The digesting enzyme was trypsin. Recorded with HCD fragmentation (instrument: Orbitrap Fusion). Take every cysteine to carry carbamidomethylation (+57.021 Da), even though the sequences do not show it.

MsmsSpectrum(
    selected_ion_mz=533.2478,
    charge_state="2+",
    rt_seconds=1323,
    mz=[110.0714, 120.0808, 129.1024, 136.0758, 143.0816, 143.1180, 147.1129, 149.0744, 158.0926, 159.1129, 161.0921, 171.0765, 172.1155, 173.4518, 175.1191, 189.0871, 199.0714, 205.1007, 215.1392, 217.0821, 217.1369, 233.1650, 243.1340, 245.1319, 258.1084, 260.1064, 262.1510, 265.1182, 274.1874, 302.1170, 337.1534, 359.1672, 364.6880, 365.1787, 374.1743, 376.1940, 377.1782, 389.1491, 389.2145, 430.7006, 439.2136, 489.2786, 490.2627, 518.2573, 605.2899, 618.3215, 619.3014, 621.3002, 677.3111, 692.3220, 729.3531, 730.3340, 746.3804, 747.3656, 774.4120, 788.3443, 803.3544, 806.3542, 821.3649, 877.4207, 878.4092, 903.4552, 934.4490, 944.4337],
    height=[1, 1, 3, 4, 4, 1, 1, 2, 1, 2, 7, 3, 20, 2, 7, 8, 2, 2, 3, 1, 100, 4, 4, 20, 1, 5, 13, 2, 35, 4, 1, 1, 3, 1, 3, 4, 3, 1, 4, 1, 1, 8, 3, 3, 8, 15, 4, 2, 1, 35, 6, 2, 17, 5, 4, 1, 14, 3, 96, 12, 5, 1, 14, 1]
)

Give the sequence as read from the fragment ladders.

Precursor: m/z 533.2478; charge: 2+; neutral mass: 1064.481 Da.

In the y series, reading runs from the C-terminus and begins at water plus a proton (19.018):
y1 175.1191: +156.1013 = R
y2 274.1874: +99.0683 = V
y3 389.2145: +115.0271 = D
y4 518.2573: +129.0428 = E
y5 605.2899: +87.0326 = S
y6 692.3220: +87.0321 = S
y7 821.3649: +129.0429 = E
y8 934.4490: +113.0841 = L/I
Final y -> MH+: 131.04 = M

b-ion series, N-terminus onward, starting at 1.007 (a proton):
b2 245.1319: +244.1246 = perhaps F + P, or L/I + M (order unknown)
b3 374.1743: +129.0424 = E

It matches MIESSEDVR, which is 1064.481 Da by calculation. The masses do not tell L from I, so that choice is not read from the ladders.

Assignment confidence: confident, 99%
Ions assigned: 158.09 -> y1-NH3, 175.12 -> y1, 199.07 -> int(ES-H2O), 215.14 -> int(IE-CO), 217.08 -> int(ES), 217.14 -> a2, 243.13 -> int(IE), 245.13 -> b2, 274.19 -> y2, 374.17 -> b3, 389.21 -> y3, 518.26 -> y4, 605.29 -> y5, 692.32 -> y6, 803.35 -> y7-H2O, 821.36 -> y7, 934.45 -> y8
Apparently also in the isolation window: STMQELNSR, 2+, precursor 533.25. Ions: 189.09 -> b2, 262.15 -> y2, 376.19 -> y3, 489.28 -> y4, 618.32 -> y5, 746.38 -> y6, 877.42 -> y7